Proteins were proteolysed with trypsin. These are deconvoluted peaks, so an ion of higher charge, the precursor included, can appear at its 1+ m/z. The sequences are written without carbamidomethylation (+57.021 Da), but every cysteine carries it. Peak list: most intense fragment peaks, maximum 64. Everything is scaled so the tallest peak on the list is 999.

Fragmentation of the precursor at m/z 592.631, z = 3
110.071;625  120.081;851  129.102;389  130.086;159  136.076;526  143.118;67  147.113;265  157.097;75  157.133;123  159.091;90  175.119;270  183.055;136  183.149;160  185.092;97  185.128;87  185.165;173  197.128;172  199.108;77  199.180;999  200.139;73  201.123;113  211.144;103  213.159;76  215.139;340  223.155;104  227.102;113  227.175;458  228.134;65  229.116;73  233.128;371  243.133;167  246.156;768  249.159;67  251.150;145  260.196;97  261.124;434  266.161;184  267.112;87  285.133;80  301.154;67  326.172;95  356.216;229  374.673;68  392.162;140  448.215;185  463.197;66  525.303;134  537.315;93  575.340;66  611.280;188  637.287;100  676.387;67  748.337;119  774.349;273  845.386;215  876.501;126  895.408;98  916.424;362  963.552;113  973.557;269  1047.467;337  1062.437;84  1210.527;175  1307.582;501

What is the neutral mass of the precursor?
From (m/z − 1.00728) × 3 we get 1774.871 Da.

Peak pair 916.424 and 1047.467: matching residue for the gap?
The match is methionine (M): gap 131.043, residue mass 131.040.

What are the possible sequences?
LIEIPYMAAHEFDAR
How sure: very high, 99%

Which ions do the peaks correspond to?
199.180: a2; 120.081: imm. F; 246.156: y2; 110.071: imm. H; 136.076: imm. Y; 1307.582: y11; 227.175: b2; 261.124: internal PY; 233.128: internal PY-CO; 916.424: y8; 215.139: internal IE-CO; 1047.467: y9; 774.349: y6; 175.119: y1; 356.216: b3; 845.386: y7; 1210.527: y10; 243.133: internal IE; 183.149: internal IP-CO; 392.162: internal PYM; 211.144: internal IP; 637.287: y5; 463.197: internal PYMA

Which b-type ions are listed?
b2 and b3.

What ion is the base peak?
What appears at m/z 199.180 is a2, namely the first 2 residues (LI), charge 1+, minus CO.